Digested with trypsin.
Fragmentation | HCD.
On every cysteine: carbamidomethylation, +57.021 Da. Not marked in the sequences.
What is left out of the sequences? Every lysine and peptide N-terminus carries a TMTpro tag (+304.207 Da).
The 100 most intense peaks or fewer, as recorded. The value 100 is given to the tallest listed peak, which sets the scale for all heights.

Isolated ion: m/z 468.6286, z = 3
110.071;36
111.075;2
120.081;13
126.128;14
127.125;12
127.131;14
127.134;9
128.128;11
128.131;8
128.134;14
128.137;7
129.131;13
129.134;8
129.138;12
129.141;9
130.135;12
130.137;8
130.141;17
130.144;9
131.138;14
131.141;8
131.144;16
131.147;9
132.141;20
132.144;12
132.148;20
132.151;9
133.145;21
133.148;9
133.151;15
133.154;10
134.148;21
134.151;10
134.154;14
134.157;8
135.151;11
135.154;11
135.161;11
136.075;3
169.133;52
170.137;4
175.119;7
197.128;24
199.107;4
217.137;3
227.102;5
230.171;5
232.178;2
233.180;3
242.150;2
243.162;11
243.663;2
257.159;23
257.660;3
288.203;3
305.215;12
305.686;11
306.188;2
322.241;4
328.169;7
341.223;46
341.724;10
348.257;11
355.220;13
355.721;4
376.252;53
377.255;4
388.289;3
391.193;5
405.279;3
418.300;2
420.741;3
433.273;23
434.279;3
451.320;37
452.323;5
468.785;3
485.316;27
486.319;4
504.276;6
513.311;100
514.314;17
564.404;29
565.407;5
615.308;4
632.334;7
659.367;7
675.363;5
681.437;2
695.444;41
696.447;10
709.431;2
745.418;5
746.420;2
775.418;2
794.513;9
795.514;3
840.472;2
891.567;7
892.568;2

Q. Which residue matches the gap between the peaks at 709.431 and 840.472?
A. It works out to 131.041, which fits methionine (M) (residue mass 131.040).

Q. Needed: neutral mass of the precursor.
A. 1402.864 Da, obtained as 3 × (m/z − 1.00728).

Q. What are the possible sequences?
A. AHPVMLK (prob. 99%)

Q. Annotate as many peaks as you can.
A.
Imm-H: 110.071
Imm-H M+1: 111.075
tag reporter: 126.128
tag reporter: 127.125
tag reporter: 127.131
tag reporter: 127.134
tag reporter: 128.128
tag reporter: 128.131
tag reporter: 128.134
tag reporter: 128.137
tag reporter: 129.131
tag reporter: 129.134
tag reporter: 129.138
tag reporter: 129.141
tag reporter: 130.135
tag reporter: 130.137
tag reporter: 130.141
tag reporter: 130.144
tag reporter: 131.138
tag reporter: 131.141
tag reporter: 131.144
tag reporter: 131.147
tag reporter: 132.141
tag reporter: 132.144
tag reporter: 132.148
tag reporter: 132.151
tag reporter: 133.145
tag reporter: 133.148
tag reporter: 133.151
tag reporter: 133.154
tag reporter: 134.148
tag reporter: 134.151
tag reporter: 134.154
tag reporter: 134.157
tag reporter: 135.151
tag reporter: 135.154
tag reporter: 135.161
int(PV-28): 169.133
int(PV-28) M+1: 170.137
int(PV): 197.128
b2^2: 257.159
b2^2 M+1: 257.660
intact tag: 305.215
b3^2: 305.686
b3^2 M+1: 306.188
int(PVM): 328.169
a1: 348.257
b4^2: 355.220
b4^2 M+1: 355.721
b1: 376.252
b1 M+1: 377.255
b5^2: 420.741
y1: 451.320
y1 M+1: 452.323
a2: 485.316
a2 M+1: 486.319
b2: 513.311
b2 M+1: 514.314
y2: 564.404
y2 M+1: 565.407
a4: 681.437
y3: 695.444
y3 M+1: 696.447
b4: 709.431
y4: 794.513
y4 M+1: 795.514
b5: 840.472
y5: 891.567
y5 M+1: 892.568

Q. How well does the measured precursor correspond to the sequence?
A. +1.7 ppm, based on a calculated m/z of 468.6278.

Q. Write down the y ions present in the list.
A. y1, y2, y3, y4 and y5.

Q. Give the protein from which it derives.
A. General transcription factor IIH subunit 4 (GTF2H4, Q92759), residues 372 to 378.